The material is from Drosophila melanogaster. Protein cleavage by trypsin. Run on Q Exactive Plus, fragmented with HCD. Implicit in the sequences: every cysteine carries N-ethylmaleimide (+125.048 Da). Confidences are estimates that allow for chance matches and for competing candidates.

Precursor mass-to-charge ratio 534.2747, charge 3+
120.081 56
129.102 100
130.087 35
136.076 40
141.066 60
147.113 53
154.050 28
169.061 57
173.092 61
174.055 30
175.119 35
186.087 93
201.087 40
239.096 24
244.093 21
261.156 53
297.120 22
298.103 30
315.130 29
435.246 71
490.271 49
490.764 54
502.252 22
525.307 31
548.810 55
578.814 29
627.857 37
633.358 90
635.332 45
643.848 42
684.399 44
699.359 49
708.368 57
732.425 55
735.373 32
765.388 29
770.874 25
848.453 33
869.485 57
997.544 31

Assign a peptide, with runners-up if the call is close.
ANEW[Trp->Kynurenin]VQHVSATLGGK
Confidence: probable

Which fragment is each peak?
{"129.102": "y1-H2O", "130.087": "y1-NH3", "147.113": "y1", "169.061": "b2-NH3", "173.092": "internal AT", "186.087": "b2", "244.093": "internal NE", "261.156": "y3", "297.120": "b3-H2O", "298.103": "b3-NH3", "315.130": "b3", "435.246": "y9^2+", "490.271": "y10-H2O^2+", "490.764": "y10-NH3^2+", "548.810": "y11^2+", "633.358": "y7", "635.332": "y12-NH3^2+", "643.848": "y12^2+", "699.359": "y13-H2O^2+", "708.368": "y13^2+", "732.425": "y8", "765.388": "y14^2+", "869.485": "y9", "997.544": "y10"}

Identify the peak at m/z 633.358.
m/z: 633.358 | Ion: y7 | Description: the last 7 residues (SATLGGK), charge 1+

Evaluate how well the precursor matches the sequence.
The m/z should be 534.2741 in theory, so the error is +1.1 ppm.

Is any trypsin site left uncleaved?
Count: 0.